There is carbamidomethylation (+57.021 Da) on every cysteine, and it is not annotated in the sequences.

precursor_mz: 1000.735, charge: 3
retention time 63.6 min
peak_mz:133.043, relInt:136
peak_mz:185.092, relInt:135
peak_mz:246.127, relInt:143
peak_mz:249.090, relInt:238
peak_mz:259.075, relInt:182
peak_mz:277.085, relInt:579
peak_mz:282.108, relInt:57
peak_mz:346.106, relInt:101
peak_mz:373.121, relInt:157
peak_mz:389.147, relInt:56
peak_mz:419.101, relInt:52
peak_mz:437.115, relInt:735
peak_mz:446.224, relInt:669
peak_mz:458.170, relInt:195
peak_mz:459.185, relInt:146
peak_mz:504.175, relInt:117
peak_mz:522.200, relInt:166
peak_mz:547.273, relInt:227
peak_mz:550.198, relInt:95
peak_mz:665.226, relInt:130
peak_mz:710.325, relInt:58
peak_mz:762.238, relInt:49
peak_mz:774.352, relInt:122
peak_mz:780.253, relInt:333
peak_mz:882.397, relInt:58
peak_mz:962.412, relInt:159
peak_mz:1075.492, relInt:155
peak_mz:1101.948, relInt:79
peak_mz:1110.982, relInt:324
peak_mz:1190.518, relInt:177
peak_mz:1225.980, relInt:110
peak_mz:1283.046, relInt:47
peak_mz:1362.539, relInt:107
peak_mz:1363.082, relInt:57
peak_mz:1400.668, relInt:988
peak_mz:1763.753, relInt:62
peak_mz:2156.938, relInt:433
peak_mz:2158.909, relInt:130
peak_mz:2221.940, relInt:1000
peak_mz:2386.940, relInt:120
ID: M(+15.99)ECIDDPCAESEM(+15.99)PLDLDHYTPSDK
Chance of being right: 99%
PTMs: oxidation on M1 and oxidation on M13; Chemical formula: C122H186N30O50S4; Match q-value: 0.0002; Species: Drosophila melanogaster; Precursor neutral mass: 2999.183 Da; Order not shown by the fragments: M1-E2, P7-E10, S11-E12, P14-L15, D18-H19, P22-K25
Peak assignments:
y4	446.224
y5	547.273
y6	710.325
y8	962.412
y9	1075.492
y10	1190.518
y12	1400.668
y13^2	774.352
y15	1763.753
y15^2	882.397
y19^2	1110.982
y21^2	1225.980
y23^2	1362.539
b2	277.085
b3	437.115
b4	550.198
b5	665.226
b6	780.253
y19-CH4SO	2156.938
y19-H2O^2	1101.948
b2-H2O	259.075
b3-H2O	419.101
b6-H2O	762.238
a2	249.090
a4	522.200
int. PS	185.092
int. CID	389.147
int. PCAE	458.170
int. CIDD	504.175
immonium C(cam)	133.043

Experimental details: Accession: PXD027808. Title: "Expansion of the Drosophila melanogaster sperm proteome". The sample derives from Drosophila melanogaster. Sample details: strain: w1118; material: sperm from seminal vesicles; time: 7 days old; medium: cornmeal medium. The digesting enzyme was trypsin. Note that the instrument was Q Exactive.